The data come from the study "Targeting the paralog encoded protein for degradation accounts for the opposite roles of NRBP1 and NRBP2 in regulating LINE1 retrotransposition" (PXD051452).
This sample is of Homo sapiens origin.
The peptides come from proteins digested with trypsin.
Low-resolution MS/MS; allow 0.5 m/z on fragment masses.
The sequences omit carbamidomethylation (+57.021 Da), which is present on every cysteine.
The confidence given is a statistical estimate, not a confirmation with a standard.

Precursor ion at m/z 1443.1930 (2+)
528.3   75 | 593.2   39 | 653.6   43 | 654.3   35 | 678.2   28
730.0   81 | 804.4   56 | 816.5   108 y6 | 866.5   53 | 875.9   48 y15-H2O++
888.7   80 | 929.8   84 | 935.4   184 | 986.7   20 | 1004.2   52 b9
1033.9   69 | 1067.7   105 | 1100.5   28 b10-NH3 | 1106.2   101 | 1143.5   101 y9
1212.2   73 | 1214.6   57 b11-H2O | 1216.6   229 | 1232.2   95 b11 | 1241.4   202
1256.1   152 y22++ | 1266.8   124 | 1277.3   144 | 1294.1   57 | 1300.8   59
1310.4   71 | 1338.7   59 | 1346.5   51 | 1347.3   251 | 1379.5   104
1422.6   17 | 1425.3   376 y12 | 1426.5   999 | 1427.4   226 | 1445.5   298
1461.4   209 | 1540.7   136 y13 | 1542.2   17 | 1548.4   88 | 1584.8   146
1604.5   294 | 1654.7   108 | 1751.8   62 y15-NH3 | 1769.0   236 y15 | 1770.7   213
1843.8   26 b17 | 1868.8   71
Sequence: M(ox)DLTVNGEQLDLDPGQTLIYYVDEK [0.99]
Modifications: oxidation on M1
Chemical formula: C126H197N29O46S
Theoretical neutral mass: 2884.3688 Da
Precursor mass error: +0.9 ppm
Explained intensity: 22%
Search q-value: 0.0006
Residues the ladder does not order: M1-L3, T4-Q9, P14-Q16, Y20-K25